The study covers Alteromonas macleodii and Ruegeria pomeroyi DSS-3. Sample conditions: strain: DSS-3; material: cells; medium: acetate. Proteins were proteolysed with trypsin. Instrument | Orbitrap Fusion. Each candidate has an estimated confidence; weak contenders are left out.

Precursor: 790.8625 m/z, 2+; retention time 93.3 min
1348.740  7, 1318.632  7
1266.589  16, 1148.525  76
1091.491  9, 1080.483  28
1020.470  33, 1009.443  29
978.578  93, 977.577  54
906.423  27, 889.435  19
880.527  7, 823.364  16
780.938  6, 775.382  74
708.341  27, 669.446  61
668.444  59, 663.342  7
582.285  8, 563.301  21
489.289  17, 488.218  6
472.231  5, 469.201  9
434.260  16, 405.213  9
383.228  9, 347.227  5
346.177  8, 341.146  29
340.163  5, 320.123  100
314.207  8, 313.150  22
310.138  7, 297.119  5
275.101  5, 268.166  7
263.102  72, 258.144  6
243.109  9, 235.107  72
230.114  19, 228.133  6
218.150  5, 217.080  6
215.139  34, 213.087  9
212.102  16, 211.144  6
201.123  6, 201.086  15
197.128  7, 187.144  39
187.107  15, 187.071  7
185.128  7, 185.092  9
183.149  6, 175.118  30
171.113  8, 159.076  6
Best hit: DFGIGANMPDESSLK
Confidence in the match: 99%
Alternatives: n/a
PTMs: none
Chemical formula: C67H105N17O25S
Error: -5.3 ppm
From protein: Cytochrome, putative (SPO2277, Q5LR54)
Position in protein: 378-392
Taxon: Ruegeria pomeroyi
Measured neutral mass: 1579.710 Da
Residues the ladder does not order: D1-F2, P9-D10, S13-K15
Fragment annotation: y3 = 347.227; y4 = 434.260; y5 = 563.301; y7 = 775.382; y8 = 906.423; y9 = 1020.470; y10 = 1091.491; y11 = 1148.525; y13 = 1318.632; b2 = 263.102; b3 = 320.123; a2 = 235.107; internal GIG = 228.133; internal GAN = 243.109